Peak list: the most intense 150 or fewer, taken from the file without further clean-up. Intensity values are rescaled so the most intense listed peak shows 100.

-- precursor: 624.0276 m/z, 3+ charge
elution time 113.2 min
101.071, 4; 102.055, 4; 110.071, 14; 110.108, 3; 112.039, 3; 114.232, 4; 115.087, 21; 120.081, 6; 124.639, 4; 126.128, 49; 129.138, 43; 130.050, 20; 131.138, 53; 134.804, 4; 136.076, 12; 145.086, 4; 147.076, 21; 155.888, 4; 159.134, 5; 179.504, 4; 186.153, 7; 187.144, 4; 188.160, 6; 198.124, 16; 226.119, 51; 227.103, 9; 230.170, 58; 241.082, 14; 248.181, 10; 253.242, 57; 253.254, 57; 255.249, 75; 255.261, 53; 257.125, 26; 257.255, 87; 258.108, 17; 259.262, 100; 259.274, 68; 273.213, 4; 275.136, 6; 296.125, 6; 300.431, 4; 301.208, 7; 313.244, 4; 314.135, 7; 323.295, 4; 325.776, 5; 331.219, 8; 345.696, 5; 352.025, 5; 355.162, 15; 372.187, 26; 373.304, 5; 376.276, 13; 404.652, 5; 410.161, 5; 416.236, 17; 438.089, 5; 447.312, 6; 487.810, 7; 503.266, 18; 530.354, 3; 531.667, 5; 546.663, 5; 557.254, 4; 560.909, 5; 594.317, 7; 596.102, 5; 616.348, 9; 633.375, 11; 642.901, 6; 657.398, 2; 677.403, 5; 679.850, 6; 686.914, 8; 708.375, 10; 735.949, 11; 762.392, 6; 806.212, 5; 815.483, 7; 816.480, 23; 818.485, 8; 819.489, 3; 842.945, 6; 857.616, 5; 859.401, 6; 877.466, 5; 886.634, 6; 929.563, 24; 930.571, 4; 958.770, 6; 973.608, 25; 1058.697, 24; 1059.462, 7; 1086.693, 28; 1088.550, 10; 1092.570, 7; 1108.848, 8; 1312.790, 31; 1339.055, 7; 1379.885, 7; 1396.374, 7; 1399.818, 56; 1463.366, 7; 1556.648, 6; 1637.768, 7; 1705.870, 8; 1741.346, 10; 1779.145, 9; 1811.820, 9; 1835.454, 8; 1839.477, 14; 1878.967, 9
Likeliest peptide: [+229.1629]-ADSIK[+229.1629]LPESVPQQ (99%)
Modified residues: a TMT 6/10/11-plex tag on the N-terminus and a TMT 6/10/11-plex tag on K5; Elemental formula: C77[13C]8H142N18[15N]2O26; Share of listed intensity explained: 32%; Cleavages seen: 11 of 12; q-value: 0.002; Measured neutral mass: 1869.061 Da
Fragment ions: 147.076 y(1), 275.136 y(2), 372.187 y(3), 301.208 b(1), 416.236 b(2), 503.266 b(3), 616.348 b(4), 973.608 b(5), 1086.693 b(6), 1312.790 b(8), 1399.818 b(9), 257.125 y(2)-H2O, 258.108 y(2)-NH3, 355.162 y(3)-NH3, 273.213 a(1), 1058.697 a(6), 101.071 immonium Q, 102.055 immonium E, 230.170 cleaved tag, 126.128 tag reporter, 129.138 tag reporter, 131.138 tag reporter

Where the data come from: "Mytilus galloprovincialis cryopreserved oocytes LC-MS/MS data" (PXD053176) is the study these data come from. In terms of species, the sample is from Mytilus galloprovincialis. The sample was digested using trypsin. Analysis was carried out on LTQ Orbitrap Elite.